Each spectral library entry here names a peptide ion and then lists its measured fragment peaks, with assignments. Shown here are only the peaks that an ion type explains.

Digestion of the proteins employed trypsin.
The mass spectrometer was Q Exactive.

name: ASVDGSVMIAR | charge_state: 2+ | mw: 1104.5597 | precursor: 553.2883
#Product m/z|rel. int.|label
112.088|0.078|R-NH3 immonium
131.082|0.215|a2
159.077|0.231|b2
159.113|0.146|internal SV-CO
175.119|0.409|y1
187.108|0.192|internal SV
490.279|0.219|y4
589.343|0.175|y5
733.402|0.860|y7
848.427|1.000|y8
Est. probability: 99%

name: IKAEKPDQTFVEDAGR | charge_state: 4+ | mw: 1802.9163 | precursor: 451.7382
#Product m/z|rel. int.|label
101.072|0.083|Q immonium
102.056|0.273|E immonium
112.087|0.072|R-NH3 immonium
120.081|1.000|F immonium
129.067|0.037|internal AG
158.093|0.247|y1-NH3
159.077|0.054|internal DA-CO
175.119|0.356|y1
185.092|0.043|internal PD-CO
187.072|0.035|internal DA
213.087|0.105|internal PD
215.115|0.150|y2-NH3
227.067|0.033|internal ED-H2O
230.114|0.064|internal QT
232.140|0.303|y2
242.187|0.099|b2
244.093|0.031|internal DQ
245.077|0.017|internal ED
286.151|0.064|y3-NH3
303.178|0.824|y3
311.172|0.019|internal KAE-H2O
313.224|0.020|b3
329.182|0.031|internal KAE
341.146|0.106|internal PDQ
401.179|0.052|y4-NH3
418.206|0.531|y4
442.195|0.022|internal PDQT
442.269|0.020|b4
497.275|0.017|b9-H2O++
497.768|0.044|b9-NH3++
506.279|0.025|b9++
529.238|0.273|y5-H2O
547.249|0.437|y5
570.366|0.020|b5
589.265|0.015|internal PDQTF
646.317|0.073|y6
765.412|0.016|b7-NH3
782.442|0.017|b7
1011.546|0.015|b9
Est. probability: 98%